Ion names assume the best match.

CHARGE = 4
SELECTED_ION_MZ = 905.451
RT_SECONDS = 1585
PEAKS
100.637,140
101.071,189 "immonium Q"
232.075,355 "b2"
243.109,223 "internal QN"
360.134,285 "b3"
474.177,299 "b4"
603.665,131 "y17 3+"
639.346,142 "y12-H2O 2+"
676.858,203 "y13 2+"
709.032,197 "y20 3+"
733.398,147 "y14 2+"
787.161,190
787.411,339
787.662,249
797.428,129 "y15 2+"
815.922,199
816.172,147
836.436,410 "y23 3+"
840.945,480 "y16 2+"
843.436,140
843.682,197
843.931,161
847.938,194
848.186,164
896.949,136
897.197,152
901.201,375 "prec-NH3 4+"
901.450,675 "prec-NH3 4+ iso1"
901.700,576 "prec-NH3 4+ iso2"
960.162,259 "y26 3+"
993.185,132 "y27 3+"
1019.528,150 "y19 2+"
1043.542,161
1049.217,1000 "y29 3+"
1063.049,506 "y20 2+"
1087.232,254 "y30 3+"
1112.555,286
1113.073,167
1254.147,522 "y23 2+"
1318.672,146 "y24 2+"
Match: CQQNPAVNKEPWVSNDKSQLGGFVYRPGVSSAR, probability 90%
Mods: none; Monoisotopic mass: 3617.7797 Da; Matched intensity: 72%; Cleavages seen: 14 of 32; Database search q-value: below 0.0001; Organism: Akkermansia muciniphila; Stretches of unproven order: C1-Q2, P5-A6, N8-K9, P11-V13, N15-D16, G21-R33

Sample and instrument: Source organism: Akkermansia muciniphila ATCC BAA-835. Conditions of this sample: strain: MucT (ATCC BAA-835); material: cells; medium: basal medium; treatment: vehicle control; time: 21 h. The proteins underwent trypsin digestion. MS/MS on Orbitrap Exploris 480, fragmentation by HCD.